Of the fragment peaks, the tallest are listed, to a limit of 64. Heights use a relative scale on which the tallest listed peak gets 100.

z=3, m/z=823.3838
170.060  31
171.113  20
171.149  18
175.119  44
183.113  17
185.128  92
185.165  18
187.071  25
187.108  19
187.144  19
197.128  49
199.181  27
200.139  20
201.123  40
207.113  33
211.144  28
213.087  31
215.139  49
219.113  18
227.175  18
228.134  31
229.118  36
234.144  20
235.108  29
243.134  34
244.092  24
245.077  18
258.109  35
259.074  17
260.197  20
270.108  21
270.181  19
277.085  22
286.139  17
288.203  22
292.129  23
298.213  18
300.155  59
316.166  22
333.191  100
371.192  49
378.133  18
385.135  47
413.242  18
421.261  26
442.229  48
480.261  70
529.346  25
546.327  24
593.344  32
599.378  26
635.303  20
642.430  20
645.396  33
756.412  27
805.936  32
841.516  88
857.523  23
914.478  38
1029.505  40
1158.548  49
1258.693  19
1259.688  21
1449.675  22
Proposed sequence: LAIDAASTEM(ox)YQEDGTYLFWK
P(correct): 0.99
PTMs: oxidation on M10
Elemental formula: C112H162N24O37S
Calculated mass: 2467.1253 Da
Share of listed intensity explained: 34%
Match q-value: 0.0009
Protein: Enolase (eno, A3DBQ5)
Location: 242-262
Organism: Acetivibrio thermocellus
Neutral mass: 2467.130 Da
Marked peaks:
185.128,b2+
258.109,int DAA
298.213,b3+
300.155,int AID
316.166,y2-NH3+
333.191,y2+
371.192,int AIDA
378.133,int TEM(ox)
413.242,b4+
480.261,y3+
593.344,y4+
756.412,y5+
914.478,y7+
1029.505,y8+
1158.548,y9+
1449.675,y11+

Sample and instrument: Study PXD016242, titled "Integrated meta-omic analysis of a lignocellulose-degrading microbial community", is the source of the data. The digesting enzyme was trypsin. Mass spectrometer Q Exactive, fragmentation HCD.